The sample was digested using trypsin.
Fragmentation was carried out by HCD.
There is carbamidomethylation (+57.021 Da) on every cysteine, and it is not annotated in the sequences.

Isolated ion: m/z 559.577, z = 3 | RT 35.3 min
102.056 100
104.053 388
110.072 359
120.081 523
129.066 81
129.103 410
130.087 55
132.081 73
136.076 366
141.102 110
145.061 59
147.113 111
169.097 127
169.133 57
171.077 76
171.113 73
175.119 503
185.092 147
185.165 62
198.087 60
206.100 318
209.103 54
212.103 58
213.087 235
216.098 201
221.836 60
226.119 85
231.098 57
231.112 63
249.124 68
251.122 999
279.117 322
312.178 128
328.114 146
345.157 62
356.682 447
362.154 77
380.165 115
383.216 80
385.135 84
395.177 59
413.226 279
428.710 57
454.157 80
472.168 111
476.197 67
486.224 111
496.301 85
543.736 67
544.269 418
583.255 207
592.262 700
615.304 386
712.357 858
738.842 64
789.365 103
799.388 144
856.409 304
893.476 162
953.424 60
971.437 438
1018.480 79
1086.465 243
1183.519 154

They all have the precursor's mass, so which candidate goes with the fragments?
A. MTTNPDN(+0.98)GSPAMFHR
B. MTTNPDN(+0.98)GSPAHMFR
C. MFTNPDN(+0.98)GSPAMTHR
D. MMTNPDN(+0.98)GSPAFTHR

C. For the b and y ions, the match counts are 2 for A, 1 for B, 18 for C and 3 for D.

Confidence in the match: 99%
Labelled peaks:
251.122 → a2
712.357 → y6
592.262 → y11(2+)
120.081 → F immonium
175.119 → y1
356.682 → y6(2+)
971.437 → y9
544.269 → y4
104.053 → M immonium
615.304 → y5
110.072 → H immonium
279.117 → b2
856.409 → y8
413.226 → y3
1086.465 → y10
213.087 → int PD
583.255 → y11-H2O(2+)
216.098 → int TN
1183.519 → y11
185.092 → int SP
328.114 → int PDN(+0.98)
799.388 → y7
312.178 → y2
169.097 → int PA
380.165 → b3
472.168 → int PDN(+0.98)GS
486.224 → y9(2+)
141.102 → int PA-CO
385.135 → int PDN(+0.98)G
362.154 → b3-H2O
249.124 → int FT
476.197 → b4-H2O
543.736 → y10(2+)
231.112 → int FT-H2O
198.087 → int TN-H2O
953.424 → y9-H2O
145.061 → int GS
212.103 → int NP
428.710 → y8(2+)